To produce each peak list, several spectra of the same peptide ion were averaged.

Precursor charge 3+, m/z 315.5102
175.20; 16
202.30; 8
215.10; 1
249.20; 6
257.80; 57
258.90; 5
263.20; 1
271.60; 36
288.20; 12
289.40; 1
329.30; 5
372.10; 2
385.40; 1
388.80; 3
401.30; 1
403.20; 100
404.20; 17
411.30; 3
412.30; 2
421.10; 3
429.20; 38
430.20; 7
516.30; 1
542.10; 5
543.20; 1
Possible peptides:
1) KDQGIDLR, very strong, 99%
Mods: none
Chemical formula: C39H69N13O14
Theoretical neutral mass: 943.5087 Da
Explained intensity: 72%
Order taken from the database: K1-G4
Interpreted peaks: y1 at 175.20, y3^2 at 202.30, b5^2 at 271.60, y2 at 288.20, b6^2 at 329.30, y3 at 403.20, y3 13C at 404.20, b4 at 429.20, b4 13C at 430.20, y4 at 516.30

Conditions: Species sampled: Escherichia coli. The experiment used CID for fragmentation. MS2 resolution: low (0.5 m/z tolerance).